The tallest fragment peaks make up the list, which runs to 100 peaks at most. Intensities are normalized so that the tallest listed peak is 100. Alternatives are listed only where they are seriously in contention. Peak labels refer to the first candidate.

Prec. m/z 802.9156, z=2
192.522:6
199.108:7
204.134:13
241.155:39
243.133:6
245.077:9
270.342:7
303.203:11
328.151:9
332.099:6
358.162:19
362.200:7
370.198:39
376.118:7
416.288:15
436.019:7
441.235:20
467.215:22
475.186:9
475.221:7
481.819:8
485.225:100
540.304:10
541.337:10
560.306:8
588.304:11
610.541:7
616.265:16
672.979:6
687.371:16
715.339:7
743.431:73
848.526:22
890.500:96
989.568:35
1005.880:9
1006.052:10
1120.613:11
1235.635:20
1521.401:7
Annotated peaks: y2 +GK = 204.134; y3 +V = 303.203; y4 +I = 416.288; y7 +PTE = 743.431; y8 +F = 890.500; y9 +V = 989.568; y10 +M = 1120.613; y11 +D = 1235.635; b2 +[Formyl]-VL = 241.155; b3 +E = 370.198; b4 +D = 485.225; b5 +M = 616.265; b6 +V = 715.339; b4-H2O = 467.215; internal-PT = 199.108; internal-LE = 243.133; internal-ED = 245.077; internal-PTE = 328.151; internal-LED = 358.162; internal-EDM = 376.118; internal-PTEI = 441.235; internal-EDMV = 475.186; internal-FPTE = 475.221; internal-PTEIV = 540.304
Possible sequences:
1. [Formyl]-VLEDMVFPTEIVGK (highly likely)
Modifications: formylation on the N-terminus
Calculated mass: 1603.8167 Da
Share of listed intensity explained: 80%
Protein match: Small ribosomal subunit protein eS7B (RPS7B, P48164)
Location: 125-138
Observed mass: 1603.817 Da

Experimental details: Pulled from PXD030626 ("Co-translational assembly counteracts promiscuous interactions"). Sampled organism(s): Saccharomyces cerevisiae. Conditions of this sample: material: affinity pull-down eluate. Digestion: trypsin. Data were collected on Orbitrap Fusion Lumos. Charge deconvolution was applied to those fragments whose charge was readable.